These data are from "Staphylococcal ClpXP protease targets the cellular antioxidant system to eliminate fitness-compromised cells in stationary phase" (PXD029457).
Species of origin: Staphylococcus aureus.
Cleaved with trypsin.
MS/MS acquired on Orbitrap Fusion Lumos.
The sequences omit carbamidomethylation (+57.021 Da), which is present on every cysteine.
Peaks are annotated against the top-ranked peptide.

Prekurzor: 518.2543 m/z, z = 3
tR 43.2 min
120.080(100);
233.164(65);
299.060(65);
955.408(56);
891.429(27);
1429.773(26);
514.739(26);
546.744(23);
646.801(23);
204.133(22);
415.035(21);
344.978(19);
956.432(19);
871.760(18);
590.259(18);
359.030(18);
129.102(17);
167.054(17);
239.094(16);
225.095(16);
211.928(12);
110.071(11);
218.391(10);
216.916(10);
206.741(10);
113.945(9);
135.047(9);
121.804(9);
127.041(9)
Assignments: 204.13 y2 +GK; 955.41 y9; 546.74 y10^2 +H; 590.26 y11^2 +S; 646.80 y12^2 +L; 129.10 y1-H2O; 514.74 y10-CH4SO^2; 233.16 a2; 110.07 immonium H; 120.08 immonium F
Best hit: FLLSHGFVM[Oxidation]DGEGK (prob. 90%)
Modifications: oxidation on M9 | Theoretical neutral mass: 1551.7392 Da | Matched intensity: 52% | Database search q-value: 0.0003 | Neutral mass: 1551.741 Da | Order not fixed by the main ion series: F1-L2, G6-E12, G13-K14